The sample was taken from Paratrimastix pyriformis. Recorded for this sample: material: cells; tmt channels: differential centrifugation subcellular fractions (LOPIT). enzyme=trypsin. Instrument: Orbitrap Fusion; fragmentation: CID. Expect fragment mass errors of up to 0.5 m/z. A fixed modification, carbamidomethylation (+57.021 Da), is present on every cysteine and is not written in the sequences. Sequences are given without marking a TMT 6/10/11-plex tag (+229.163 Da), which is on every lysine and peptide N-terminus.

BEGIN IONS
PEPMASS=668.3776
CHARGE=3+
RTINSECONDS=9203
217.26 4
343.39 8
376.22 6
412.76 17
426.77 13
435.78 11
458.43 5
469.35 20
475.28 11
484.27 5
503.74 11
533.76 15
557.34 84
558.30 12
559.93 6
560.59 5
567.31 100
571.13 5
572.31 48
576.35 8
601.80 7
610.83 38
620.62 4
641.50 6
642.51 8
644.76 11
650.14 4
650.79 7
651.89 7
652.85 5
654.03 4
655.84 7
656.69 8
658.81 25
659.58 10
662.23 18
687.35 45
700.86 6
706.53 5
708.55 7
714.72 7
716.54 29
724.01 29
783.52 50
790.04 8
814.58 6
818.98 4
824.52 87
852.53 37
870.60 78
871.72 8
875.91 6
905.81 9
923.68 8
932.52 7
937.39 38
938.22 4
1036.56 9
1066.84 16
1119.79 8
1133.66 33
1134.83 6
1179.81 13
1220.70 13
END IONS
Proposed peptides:
1. IVDILSPVLHDFSYR (firm)
Modifications: only the fixed ones; Calculated mass: 2002.1091 Da; Precursor error: +1.0 ppm; Bonds covered: 10 of 14; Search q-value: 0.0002; Source protein: Uncharacterized protein (PAPYR_829, A0ABQ8UW42); Residues: 304-318; Stretches of unproven order: V2-D3, S13-R15
Explained peaks: 343.39 b1, 412.76 y6(2+), 435.78 b6(2+), 469.35 y7(2+), 475.28 b7-18(2+), 484.27 b7(2+), 533.76 b8(2+), 557.34 b3, 558.30 b3 13C, 567.31 y9(2+), 572.31 y4, 601.80 y10-18(2+), 610.83 y10(2+), 642.51 a4, 650.14 b10-18(2+), 687.35 y5, 716.54 b11(2+), 724.01 y12(2+), 783.52 b5, 790.04 b12(2+), 824.52 y6, 852.53 b6-18, 870.60 b6, 871.72 b6 13C, 937.39 y7, 938.22 y7 13C, 1036.56 y8, 1066.84 b8, 1133.66 y9, 1134.83 y9 13C, 1179.81 b9, 1220.70 y10